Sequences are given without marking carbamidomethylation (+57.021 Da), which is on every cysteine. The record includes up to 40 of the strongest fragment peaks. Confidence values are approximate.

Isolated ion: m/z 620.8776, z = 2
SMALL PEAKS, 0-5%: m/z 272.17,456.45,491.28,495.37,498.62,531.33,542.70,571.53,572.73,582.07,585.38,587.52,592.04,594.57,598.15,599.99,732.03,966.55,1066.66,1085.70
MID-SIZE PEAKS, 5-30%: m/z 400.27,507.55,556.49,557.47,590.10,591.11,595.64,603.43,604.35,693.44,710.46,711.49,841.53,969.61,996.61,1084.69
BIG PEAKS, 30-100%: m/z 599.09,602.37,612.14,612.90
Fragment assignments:
272.17  y2
400.27  y3
556.49  y4
710.46  y6
507.55  y9²⁺
531.33  b5
841.53  b8
969.61  b9
1066.66  b10
693.44  y6-NH3
996.61  y9-NH3
612.14  p-H2O²⁺
711.49  y6 isotope
Sequence: KVTTTPGRKPR
Estimated confidence: near certain, 99%
Next best: none in contention
PTMs: none; Theoretical neutral mass: 1239.7412 Da; From protein: High mobility group protein HMG-I/HMG-Y (Hmga1, Q8K585); Position in protein: 74-84; Organism: Rattus norvegicus

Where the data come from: Source organism: Rattus norvegicus. Experimental condition: strain: Brown Norway; material: retina. The proteins were cleaved with trypsin. Spectra from LTQ Orbitrap Velos. Fragment tolerance: 0.5 m/z.